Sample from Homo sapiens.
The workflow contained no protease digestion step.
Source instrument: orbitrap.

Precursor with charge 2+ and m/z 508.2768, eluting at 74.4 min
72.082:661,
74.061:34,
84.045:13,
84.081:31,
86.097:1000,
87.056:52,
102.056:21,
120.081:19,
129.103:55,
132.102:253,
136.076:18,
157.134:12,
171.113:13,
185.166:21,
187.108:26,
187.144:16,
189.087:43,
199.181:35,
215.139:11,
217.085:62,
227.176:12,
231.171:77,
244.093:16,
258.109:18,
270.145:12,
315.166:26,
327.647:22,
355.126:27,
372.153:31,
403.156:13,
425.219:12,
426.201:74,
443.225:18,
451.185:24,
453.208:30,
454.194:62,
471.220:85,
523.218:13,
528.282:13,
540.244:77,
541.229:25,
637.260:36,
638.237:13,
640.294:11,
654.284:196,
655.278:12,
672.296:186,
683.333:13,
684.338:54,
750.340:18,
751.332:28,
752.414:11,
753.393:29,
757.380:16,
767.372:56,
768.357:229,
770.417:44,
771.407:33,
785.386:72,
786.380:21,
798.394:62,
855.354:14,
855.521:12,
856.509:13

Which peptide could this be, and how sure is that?
QENVSNLVI, 0.99

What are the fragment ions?
72.082: immonium V
84.045: immonium E-H2O
86.097: immonium L/I
87.056: immonium N
102.056: immonium E
132.102: y1
187.108: VS internal
231.171: y2
244.093: EN internal
258.109: b2
315.166: SNL internal
355.126: b3-NH3
372.153: b3
443.225: a4
453.208: b4-H2O
454.194: b4-NH3
471.220: b4
540.244: b5-H2O
541.229: b5-NH3
654.284: b6-H2O
655.278: b6-NH3
672.296: b6
767.372: b7-H2O
768.357: b7-NH3
785.386: b7

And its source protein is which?
Adenylyl cyclase-associated protein 1 (CAP1, Q01518), residues 334 to 342.